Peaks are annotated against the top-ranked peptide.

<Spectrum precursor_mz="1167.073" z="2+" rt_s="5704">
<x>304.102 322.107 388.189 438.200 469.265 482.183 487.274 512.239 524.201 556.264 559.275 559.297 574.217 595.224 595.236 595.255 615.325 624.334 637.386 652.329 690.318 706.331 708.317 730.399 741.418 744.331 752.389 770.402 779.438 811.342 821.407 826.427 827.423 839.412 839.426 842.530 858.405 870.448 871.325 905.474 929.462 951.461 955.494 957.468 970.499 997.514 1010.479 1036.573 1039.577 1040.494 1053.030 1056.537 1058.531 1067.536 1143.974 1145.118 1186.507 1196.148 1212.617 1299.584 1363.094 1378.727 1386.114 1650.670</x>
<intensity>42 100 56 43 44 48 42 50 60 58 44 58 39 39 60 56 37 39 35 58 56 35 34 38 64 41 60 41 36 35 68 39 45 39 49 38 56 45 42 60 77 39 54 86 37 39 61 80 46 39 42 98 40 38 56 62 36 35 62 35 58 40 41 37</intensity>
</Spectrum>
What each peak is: 322.107 [y_2], 595.236 [y_5], 708.317 [y_6], 821.407 [y_7], 826.427 [b_8], 957.468 [b_9], 1056.537 [b_10], 1212.617 [b_12], 690.318 [y_6-H2O], 652.329 [b_6-H2O], 752.389 [b_7-NH3]
Possible identities:
* VAEQLEVGMVGVNEGLISSVEC[Propionamide] (probable, 90%)
PTMs: propionamide on C22; Molecular formula: C98H165N25O36S2; Monoisotopic mass: 2332.1290 Da; Matched intensity: 23%; Bonds covered: 8 of 21; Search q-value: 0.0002; From protein: Succinate-semialdehyde dehydrogenase, mitochondrial (ALDH5A1, P51649); Taxon: Homo sapiens; Termini: one end was not made by the enzyme; Order not shown by the fragments: V1-G8, G11-V12, N13-G15, S18-V20, E21-C22

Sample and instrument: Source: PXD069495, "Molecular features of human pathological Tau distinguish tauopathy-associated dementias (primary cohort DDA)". Sample: Homo sapiens. The sample: material: cerebral cortex; clinical group: Alzheimer disease; extract: sarkosyl-insoluble fraction. Peptides were generated by digestion with trypsin. Acquisition instrument: timsTOF Pro.